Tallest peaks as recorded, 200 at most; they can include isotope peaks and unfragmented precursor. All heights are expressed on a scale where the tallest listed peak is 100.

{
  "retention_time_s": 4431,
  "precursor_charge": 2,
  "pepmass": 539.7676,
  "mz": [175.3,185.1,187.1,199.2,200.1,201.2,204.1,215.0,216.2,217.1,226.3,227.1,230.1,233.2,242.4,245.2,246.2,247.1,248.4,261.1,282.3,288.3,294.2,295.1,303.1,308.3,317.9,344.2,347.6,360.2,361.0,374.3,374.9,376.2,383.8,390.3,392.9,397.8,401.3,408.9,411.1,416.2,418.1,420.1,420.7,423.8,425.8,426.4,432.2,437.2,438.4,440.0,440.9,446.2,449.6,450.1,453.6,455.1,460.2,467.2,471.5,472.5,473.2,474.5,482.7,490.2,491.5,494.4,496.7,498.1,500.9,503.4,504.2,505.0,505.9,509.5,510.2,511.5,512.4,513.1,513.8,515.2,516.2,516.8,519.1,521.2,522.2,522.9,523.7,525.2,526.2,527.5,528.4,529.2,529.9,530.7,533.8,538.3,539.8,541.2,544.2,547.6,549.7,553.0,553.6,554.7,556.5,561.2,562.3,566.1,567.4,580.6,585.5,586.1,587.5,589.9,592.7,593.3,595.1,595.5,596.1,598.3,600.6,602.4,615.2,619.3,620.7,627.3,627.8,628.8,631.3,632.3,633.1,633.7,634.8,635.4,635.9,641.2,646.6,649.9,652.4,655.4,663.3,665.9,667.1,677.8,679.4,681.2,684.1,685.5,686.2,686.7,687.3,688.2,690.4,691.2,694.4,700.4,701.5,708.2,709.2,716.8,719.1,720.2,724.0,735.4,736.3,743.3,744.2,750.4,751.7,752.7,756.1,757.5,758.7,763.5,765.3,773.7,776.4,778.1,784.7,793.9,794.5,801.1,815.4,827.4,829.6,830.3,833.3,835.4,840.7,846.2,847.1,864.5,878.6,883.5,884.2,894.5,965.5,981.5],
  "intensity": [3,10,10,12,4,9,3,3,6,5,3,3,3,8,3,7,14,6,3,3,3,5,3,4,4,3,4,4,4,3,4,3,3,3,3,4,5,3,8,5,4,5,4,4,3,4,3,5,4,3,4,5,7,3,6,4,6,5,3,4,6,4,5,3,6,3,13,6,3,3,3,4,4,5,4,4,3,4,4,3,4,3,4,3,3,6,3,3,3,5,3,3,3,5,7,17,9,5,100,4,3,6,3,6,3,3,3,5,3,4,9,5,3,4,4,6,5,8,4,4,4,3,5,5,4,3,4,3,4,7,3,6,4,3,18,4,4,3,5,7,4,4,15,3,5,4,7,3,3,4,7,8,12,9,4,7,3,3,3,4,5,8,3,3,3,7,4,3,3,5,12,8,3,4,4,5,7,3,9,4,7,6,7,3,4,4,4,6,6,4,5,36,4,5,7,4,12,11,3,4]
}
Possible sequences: {"SGTGIAAMSGAR": "90%"}
Monoisotopic mass: 1077.5237 Da; Precursor mass error: -2.8 ppm; Share of listed intensity explained: 6%; Bonds covered: 4 of 11; From protein: Ahr protein (Atp6v0c-ps2, A4FVC9); Protein positions: 37-48; Species: Mus musculus; Order taken from the database: G2-I5, M8-G10, A11-R12
Fragment assignments: 530.7 parent-H2O++; 663.3 y7; 246.2 y2; 776.4 y8 or b9; 521.2 y5; 416.2 b5; 496.7 y11++

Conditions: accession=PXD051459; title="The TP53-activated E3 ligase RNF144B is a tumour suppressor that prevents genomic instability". organism=Mus musculus. Experimental condition: material: oncogene-expressing (E1A, HRas G12V) mouse embryonic fibroblasts; genotype: control shRNA (Renilla); medium: DMEM with 10% FBS. Digested with trypsin. The fragmentation method was HCD, and the measurements were made on Orbitrap Eclipse. The fragment scans are low resolution (about ±0.5 m/z).